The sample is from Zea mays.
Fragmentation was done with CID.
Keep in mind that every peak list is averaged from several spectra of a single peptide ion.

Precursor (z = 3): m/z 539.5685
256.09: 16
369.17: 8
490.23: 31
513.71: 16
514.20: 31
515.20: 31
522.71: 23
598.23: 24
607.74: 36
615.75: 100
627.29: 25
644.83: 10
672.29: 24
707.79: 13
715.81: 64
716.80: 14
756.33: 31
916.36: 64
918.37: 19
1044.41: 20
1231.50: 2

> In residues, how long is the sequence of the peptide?
Its length is 12 residues.

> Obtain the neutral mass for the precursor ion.
Applying (m/z − 1.00728) × 3 yields 1615.684 Da.

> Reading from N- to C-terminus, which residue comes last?
R (arginine).

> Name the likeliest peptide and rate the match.
  DASLWQC[+57.0215]EHEWR, 0.99

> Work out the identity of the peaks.
615.75 -> y8^2+; 916.36 -> y6; 715.81 -> y10^2+; 756.33 -> y5; 514.20 -> y7-NH3^2+; 490.23 -> y3; 627.29 -> y4; 672.29 -> y9^2+; 522.71 -> y7^2+; 1044.41 -> y7; 256.09 -> b3-H2O; 369.17 -> b4-H2O

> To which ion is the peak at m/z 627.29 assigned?
The annotation at m/z 627.29 is y4, which stands for the last 4 residues (HEWR), charge 1+.

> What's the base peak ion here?
The signal at m/z 615.75 is annotated y8^2+: the last 8 residues (WQCEHEWR), charge 2+.